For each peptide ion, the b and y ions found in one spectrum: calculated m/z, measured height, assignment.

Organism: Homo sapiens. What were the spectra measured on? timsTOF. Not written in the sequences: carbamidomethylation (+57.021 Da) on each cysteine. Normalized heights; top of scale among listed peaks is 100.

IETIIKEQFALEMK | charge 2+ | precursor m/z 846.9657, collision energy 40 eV
243.134 41 b2
344.182 76 b3
457.266 77 b4
570.350 90 b5
1123.582 100 y9
1173.651 81 b10
1236.666 84 y10
1349.750 28 y11
1450.797 62 y12

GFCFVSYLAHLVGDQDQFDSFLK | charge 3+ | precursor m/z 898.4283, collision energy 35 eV
205.097 82 b2
365.128 73 b3
407.265 45 y3
512.196 42 b4
591.774 37 b10 2+
609.324 18 y5
611.265 40 b5
621.786 100 y10 2+
648.316 40 b11 2+
697.850 76 b12 2+
698.297 31 b6
726.361 78 b13 2+
756.372 32 y13 2+
756.393 31 y6
824.902 59 y14 2+
860.420 52 y15 2+
884.451 44 y7
969.446 74 b17 2+
998.494 75 y17 2+
999.478 51 y8
1042.010 61 y18 2+
1042.980 64 b18 2+
1045.481 18 b9
1091.544 74 y19 2+
1100.494 78 b19 2+
1165.079 69 y20 2+
1182.540 55 b10
1242.564 46 y10
1245.094 47 y21 2+
1274.086 48 b22 2+
1295.624 50 b11
1299.585 38 y11

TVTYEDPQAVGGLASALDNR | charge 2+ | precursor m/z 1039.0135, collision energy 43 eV
404.189 62 y3
517.273 59 y4
588.310 24 y5
675.342 61 y6
709.304 34 b6
746.379 96 y7
973.506 55 y10
1005.452 100 b9
1104.521 53 b10
1161.542 18 b11
1218.564 61 b12
1368.723 35 y14
1483.750 32 y15

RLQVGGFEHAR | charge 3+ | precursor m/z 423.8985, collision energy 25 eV
246.156 29 y2
256.632 28 y4 2+
270.192 21 b2
277.674 27 b5 2+
330.167 39 y5 2+
358.677 46 y6 2+
383.215 41 y3
387.188 47 y7 2+
398.251 100 b3
497.319 25 b4
512.258 89 y4
512.770 28 b9 2+
554.341 19 b5
557.294 20 y10 2+
611.362 45 b6
659.326 36 y5
716.347 43 y6
758.431 41 b7
773.369 22 y7
872.437 30 y8
887.473 26 b8
1000.496 19 y9

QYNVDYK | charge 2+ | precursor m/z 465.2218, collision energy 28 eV
292.129 13 b2
310.176 100 y2
406.172 16 b3
425.203 56 y3
505.241 30 b4
524.271 21 y4
620.267 11 b5
638.314 17 y5
783.331 14 b6
801.378 9 y6

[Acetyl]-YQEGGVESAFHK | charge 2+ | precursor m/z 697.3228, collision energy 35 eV
284.172 26 y2
334.140 76 b2
431.240 46 y3
463.182 42 b3
502.277 35 y4
520.204 13 b4
577.225 71 b5
589.309 38 y5
676.294 18 b6
718.352 51 y6
805.336 32 b7
817.420 24 y7
874.442 34 y8
892.368 10 b8
931.463 56 y9
963.405 41 b9
1060.506 100 y10
1188.564 20 y11
1247.533 14 b11

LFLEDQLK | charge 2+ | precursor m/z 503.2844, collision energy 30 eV
261.160 17 b2
374.244 19 b3
503.282 72 y4
503.286 55 b4
618.313 14 b5
632.325 100 y5
745.409 24 y6
746.372 22 b6
859.456 16 b7
892.477 17 y7

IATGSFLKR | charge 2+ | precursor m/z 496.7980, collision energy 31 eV
416.298 31 y3
563.366 19 y4
650.398 39 y5
707.420 54 y6
808.468 100 y7
879.505 26 y8

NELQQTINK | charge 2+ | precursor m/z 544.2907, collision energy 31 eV
244.093 41 b2
261.156 52 y2
357.177 33 b3
374.240 48 y3
475.287 57 y4
485.235 41 b4
603.346 25 y5
714.342 30 b6
731.405 55 y6
827.426 30 b7
844.489 100 y7
973.531 17 y8

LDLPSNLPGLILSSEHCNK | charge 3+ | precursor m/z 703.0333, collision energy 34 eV
387.664 17 y6 2+
439.255 31 b4
487.722 54 y8 2+
558.245 70 y4
677.843 56 y12 2+
687.288 38 y5
791.406 58 y14 2+
834.922 46 y15 2+
883.449 100 y16 2+
974.436 40 y8
1087.520 28 y9
1354.678 30 y12

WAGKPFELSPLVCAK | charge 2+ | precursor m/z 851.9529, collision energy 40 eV
378.181 45 y3
443.240 67 b4
477.249 47 y4
687.361 78 b6
687.386 100 y6
816.404 47 b7
887.502 71 y8
929.488 66 b8
1016.520 51 b9
1016.544 55 y9
1260.666 46 y11
1325.725 36 b12